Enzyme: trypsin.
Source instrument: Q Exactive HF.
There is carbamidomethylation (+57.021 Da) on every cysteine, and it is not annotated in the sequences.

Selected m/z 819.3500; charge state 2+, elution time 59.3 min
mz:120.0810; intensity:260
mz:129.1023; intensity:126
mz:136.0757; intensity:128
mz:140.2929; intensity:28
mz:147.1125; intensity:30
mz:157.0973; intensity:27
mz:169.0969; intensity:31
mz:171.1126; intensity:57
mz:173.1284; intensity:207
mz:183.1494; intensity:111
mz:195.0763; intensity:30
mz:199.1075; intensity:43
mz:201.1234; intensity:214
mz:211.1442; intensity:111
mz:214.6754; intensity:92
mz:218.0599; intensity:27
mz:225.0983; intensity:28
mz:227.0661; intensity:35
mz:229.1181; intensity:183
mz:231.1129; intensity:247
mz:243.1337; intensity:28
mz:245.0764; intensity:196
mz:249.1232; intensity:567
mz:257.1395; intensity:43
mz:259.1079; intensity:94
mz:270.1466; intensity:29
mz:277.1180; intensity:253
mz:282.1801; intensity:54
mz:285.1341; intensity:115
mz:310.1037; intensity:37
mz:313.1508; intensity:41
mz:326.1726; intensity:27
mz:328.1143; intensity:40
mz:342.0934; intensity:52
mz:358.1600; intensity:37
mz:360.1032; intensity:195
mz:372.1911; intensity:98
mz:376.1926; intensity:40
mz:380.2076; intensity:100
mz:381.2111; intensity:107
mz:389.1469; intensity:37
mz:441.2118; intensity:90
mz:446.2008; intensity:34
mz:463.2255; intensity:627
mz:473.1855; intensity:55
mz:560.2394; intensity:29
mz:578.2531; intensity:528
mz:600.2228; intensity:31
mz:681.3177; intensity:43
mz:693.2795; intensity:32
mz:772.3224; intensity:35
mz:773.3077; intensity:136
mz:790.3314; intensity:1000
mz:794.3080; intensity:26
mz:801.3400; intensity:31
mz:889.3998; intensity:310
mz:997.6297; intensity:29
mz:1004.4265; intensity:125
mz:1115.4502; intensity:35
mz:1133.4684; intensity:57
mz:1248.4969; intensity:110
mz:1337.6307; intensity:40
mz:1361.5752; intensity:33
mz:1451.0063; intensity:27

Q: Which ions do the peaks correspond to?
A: 376.1926 (y3); 463.2255 (y4); 578.2531 (y5); 693.2795 (y6); 790.3314 (y7); 889.3998 (y8); 1004.4265 (y9); 1133.4684 (y10); 1248.4969 (y11); 1361.5752 (y12); 277.1180 (b2); 446.2008 (y4-NH3); 560.2394 (y5-H2O); 772.3224 (y7-H2O); 773.3077 (y7-NH3); 1115.4502 (y10-H2O); 259.1079 (b2-H2O); 372.1911 (b3-H2O); 249.1232 (a2); 201.1234 (LD-CO internal); 227.0661 (DE-H2O internal); 229.1181 (LD internal); 245.0764 (DE internal); 328.1143 (PDD internal); 342.0934 (DED-H2O internal); 358.1600 (LDE internal); 360.1032 (DED internal); 473.1855 (LDED internal); 120.0810 (immonium F)

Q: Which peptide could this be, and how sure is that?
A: EFLDEDVPDDSSNR
Certainty: 99%
Lower-ranked matches: nothing close

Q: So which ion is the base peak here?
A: The peak at m/z 790.3314 is the ion y7, which here means the last 7 residues (PDDSSNR), charge 1+.